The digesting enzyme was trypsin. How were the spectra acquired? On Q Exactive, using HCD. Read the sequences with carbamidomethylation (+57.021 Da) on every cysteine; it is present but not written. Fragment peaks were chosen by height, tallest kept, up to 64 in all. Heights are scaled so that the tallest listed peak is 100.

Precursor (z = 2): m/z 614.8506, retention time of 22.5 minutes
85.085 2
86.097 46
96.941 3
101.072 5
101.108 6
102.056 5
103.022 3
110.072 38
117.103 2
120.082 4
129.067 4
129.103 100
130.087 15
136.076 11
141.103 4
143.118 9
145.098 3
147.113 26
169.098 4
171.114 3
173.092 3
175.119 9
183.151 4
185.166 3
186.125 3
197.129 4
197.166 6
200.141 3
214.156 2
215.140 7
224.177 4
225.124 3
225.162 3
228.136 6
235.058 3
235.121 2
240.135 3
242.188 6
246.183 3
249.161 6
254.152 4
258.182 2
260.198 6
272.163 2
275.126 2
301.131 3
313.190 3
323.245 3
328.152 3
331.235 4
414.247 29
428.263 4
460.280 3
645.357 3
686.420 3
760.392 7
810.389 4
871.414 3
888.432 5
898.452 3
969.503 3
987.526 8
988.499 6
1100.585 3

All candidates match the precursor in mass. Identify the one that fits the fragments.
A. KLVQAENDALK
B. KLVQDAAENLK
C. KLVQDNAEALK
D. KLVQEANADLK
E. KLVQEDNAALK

KLVQDNAEALK (C). Matched b and y fragment ions: 10 for A, 9 for B, 12 for C, 8 for D and 10 for E.

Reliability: 99%
Peak identities:
147.113 y1
260.198 y2
331.235 y3
460.280 y4
645.357 y6
760.392 y7
888.432 y8
987.526 y9
1100.585 y10
242.188 b2
898.452 b8
969.503 b9
129.103 y1-18
130.087 y1-17
871.414 y8-17
224.177 b2-18
225.162 b2-17
323.245 b3-18
101.108 a1
86.097 immonium L/I
101.072 immonium Q
102.056 immonium E